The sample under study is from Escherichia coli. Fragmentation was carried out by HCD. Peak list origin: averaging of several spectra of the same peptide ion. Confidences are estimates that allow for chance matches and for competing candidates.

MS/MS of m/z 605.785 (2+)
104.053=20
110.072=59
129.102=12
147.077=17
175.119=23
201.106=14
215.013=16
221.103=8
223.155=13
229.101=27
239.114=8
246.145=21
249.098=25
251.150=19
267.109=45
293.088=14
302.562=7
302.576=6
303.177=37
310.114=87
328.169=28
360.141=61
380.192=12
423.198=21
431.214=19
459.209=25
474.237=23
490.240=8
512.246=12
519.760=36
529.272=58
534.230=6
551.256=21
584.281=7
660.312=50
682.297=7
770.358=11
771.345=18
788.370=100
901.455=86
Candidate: (+43.01)-EHLQMPEQR
How sure: 99%
Formula: C49H79N17O17S
Explained intensity: 67%
Bond coverage: 7 of 8
Order not shown by the fragments: P6-E7
What each peak is: 104.053 imm(M) | 110.072 imm(H) | 175.119 y1 | 201.106 internal MP-CO | 223.155 internal HL-CO | 229.101 internal MP | 251.150 internal HL | 303.177 y2 | 310.114 b2 | 423.198 b3 | 512.246 y4-NH3 | 519.760 y8 2+ | 529.272 y4 | 534.230 b4-NH3 | 551.256 b4 | 660.312 y5 | 682.297 b5 | 770.358 y6-H2O | 771.345 y6-NH3 | 788.370 y6 | 901.455 y7